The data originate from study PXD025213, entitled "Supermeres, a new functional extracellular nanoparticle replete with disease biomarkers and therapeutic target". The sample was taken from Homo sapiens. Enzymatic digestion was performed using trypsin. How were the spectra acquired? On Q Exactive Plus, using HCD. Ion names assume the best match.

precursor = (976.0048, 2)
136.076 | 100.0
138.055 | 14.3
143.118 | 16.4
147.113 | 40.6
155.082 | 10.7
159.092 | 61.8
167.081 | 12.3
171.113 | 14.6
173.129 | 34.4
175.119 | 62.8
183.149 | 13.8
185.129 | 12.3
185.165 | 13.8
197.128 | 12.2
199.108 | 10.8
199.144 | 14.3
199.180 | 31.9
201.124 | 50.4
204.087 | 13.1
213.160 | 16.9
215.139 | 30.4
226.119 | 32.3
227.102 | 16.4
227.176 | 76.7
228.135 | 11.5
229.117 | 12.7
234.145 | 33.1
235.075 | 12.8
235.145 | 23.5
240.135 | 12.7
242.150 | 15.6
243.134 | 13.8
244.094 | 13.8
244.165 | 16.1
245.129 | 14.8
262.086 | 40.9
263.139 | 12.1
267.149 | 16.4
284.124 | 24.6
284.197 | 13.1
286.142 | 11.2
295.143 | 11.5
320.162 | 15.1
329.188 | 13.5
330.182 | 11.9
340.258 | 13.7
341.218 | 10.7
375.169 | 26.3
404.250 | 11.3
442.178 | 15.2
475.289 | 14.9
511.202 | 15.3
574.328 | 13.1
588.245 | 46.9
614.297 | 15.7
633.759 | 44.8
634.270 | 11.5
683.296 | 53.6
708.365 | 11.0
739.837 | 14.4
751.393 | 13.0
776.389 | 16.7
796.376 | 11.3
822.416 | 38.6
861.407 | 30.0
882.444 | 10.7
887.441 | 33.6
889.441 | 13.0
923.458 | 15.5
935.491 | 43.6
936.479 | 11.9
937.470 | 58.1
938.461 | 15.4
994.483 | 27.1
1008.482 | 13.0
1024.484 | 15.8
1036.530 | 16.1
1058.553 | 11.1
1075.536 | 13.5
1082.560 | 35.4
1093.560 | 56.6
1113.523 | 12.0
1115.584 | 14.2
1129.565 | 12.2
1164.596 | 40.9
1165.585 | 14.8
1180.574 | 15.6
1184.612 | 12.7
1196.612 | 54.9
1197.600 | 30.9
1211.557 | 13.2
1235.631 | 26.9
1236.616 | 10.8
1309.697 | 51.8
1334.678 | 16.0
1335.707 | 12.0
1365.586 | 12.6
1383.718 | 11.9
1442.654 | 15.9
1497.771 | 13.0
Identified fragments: {"147.113": "y1 +K", "708.365": "y6", "822.416": "y7 +N", "935.491": "y8 +L", "1082.560": "y9 +F", "1196.612": "y10 +N", "1309.697": "y11 +L", "295.143": "b2 +FF", "442.178": "b3 +M[+15.9949]", "1129.565": "b9", "201.124": "y2-NH3", "511.202": "b4-H2O", "267.149": "a2"}
Peptide call: FFM[+15.9949]SLLNFLNNFQTAK
Confidence: 90%
Modified residues: oxidation on M3
Calculated mass: 1949.9710 Da
Explained intensity: 17%
Bonds covered: 9 of 15
From protein: Intermembrane lipid transfer protein VPS13C (VPS13C, Q709C8)
Residues: 1711-1726
Measured neutral mass: 1949.995 Da
Residues the ladder does not order: S4-L5, N11-A15